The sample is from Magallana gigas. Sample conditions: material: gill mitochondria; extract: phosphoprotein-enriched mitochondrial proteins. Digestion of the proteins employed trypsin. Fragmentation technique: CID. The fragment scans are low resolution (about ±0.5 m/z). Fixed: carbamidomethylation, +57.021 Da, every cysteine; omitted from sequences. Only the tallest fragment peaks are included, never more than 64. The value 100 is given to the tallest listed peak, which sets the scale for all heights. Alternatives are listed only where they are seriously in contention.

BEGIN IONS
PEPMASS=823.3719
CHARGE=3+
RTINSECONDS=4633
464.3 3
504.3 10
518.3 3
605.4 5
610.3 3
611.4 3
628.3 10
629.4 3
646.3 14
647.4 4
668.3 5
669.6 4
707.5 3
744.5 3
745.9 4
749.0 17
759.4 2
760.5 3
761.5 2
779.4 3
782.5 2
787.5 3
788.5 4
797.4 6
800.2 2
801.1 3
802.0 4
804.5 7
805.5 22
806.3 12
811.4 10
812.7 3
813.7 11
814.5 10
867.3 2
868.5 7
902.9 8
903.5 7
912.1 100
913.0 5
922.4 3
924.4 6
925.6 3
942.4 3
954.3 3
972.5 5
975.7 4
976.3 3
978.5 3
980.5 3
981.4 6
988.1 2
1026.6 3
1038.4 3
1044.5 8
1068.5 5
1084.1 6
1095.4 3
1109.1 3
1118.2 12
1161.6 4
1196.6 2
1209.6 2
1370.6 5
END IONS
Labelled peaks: y7 at 867.3, y8 at 924.4, y9 at 981.4, y10 at 1038.4, y11 at 1095.4, y13 at 1209.6, y16^2+ at 749.0, y19^2+ at 912.1, y21^2+ at 1026.6, y22^2+ at 1084.1, b5 at 518.3, b6 at 646.3, b9 at 972.5, b22^2+ at 1044.5, b23^2+ at 1118.2, b6-H2O at 628.3, b6-H2O isotope at 629.4, b6 isotope at 647.4, y8 isotope at 925.6
ID: STIDTQPTQGTEGGGGGGEDELFSK
Estimated probability: 99%
Formula: C101H158N28O44
Mass error: -1.9 ppm
Bond coverage: 13 of 24
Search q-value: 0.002
Observed mass: 2467.094 Da
Stretches of unproven order: S1-I3, P7-Q9, G10-E12, E19-L22, S24-K25